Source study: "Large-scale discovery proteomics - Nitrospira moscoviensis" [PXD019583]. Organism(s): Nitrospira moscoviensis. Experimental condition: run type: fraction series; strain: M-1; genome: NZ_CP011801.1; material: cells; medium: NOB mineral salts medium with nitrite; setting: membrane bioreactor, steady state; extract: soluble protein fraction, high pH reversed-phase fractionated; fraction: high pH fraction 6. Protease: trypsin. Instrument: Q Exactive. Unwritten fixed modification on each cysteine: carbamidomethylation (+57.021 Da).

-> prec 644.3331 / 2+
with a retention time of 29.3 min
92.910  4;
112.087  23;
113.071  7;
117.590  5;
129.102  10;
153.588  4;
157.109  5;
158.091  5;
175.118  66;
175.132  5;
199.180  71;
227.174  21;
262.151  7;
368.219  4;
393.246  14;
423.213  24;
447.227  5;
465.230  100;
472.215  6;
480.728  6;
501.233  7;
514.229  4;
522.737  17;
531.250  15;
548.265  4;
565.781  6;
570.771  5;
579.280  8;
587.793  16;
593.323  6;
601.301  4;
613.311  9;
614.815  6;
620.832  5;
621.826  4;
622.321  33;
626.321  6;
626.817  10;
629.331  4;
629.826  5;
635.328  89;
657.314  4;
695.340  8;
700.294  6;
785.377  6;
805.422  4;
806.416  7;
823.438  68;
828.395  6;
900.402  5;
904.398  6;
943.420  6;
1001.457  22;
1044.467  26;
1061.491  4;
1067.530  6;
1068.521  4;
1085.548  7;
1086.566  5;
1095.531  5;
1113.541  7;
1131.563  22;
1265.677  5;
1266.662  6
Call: IITDKFTGQSR with a sodium ion in place of a proton (+21.982 Da); the site is not settled, highly likely
What each peak is: b_4 = 465.230, parent-18^2 = 635.328, a_2 = 199.180, y_7 = 823.438, y_1 = 175.118, y_9-17 = 1044.467, immonium R-17 = 112.087, b_2 = 227.174, y_9-17^2 = 522.737, y_10^2 = 587.793, y_9^2 = 531.250, y_6 = 695.340, y_10-17^2 = 579.280, b_10 = 1113.541, y_7-17 = 806.416, a_10 = 1085.548, y_2 = 262.151, y_8^2 = 480.728, b_5 = 593.323, y_8-17 = 943.420, y_8-17^2 = 472.215, y_1-17 = 158.091, y_4 = 447.227, y_1-18 = 157.109, b_10-18 = 1095.531, y_7-18 = 805.422, b_10-18^2 = 548.265, y_9 = 1061.491